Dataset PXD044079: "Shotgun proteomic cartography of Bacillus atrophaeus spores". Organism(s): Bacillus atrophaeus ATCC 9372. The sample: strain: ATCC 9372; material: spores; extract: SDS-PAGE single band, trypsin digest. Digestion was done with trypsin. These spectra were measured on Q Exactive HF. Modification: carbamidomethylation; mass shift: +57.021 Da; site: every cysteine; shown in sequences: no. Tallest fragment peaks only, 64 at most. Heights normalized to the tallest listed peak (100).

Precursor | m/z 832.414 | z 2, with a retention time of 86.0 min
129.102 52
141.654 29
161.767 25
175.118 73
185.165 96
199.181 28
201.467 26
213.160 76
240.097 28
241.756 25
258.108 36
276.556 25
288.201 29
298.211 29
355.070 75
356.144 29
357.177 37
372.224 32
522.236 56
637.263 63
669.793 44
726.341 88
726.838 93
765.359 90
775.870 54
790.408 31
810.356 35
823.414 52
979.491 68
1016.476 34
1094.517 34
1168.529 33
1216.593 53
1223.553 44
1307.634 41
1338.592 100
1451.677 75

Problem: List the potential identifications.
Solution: IVLDEDTLKDMSER [very strong, 99%]

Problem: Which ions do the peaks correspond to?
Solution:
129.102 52 ?
141.654 29 ?
161.767 25 ?
175.118 73 y1
185.165 96 a2
199.181 28 ?
201.467 26 ?
213.160 76 b2
240.097 28 ?
241.756 25 ?
258.108 36 ?
276.556 25 ?
288.201 29 ?
298.211 29 ?
355.070 75 ?
356.144 29 ?
357.177 37 ?
372.224 32 ?
522.236 56 y4
637.263 63 y5
669.793 44 y11²⁺
726.341 88 y12²⁺
726.838 93 y12²⁺ iso1
765.359 90 y6
775.870 54 y13²⁺
790.408 31 ?
810.356 35 ?
823.414 52 prec-H2O²⁺
979.491 68 y8
1016.476 34 ?
1094.517 34 y9
1168.529 33 ?
1216.593 53 ?
1223.553 44 y10
1307.634 41 ?
1338.592 100 y11
1451.677 75 y12

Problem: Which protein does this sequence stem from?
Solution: UDP-N-acetylglucosamine--N-acetylmuramyl-(pentapeptide) pyrophosphoryl-undecaprenol N-acetylglucosamine transferase (murG, A0ABM5LW61), residues 329 to 342.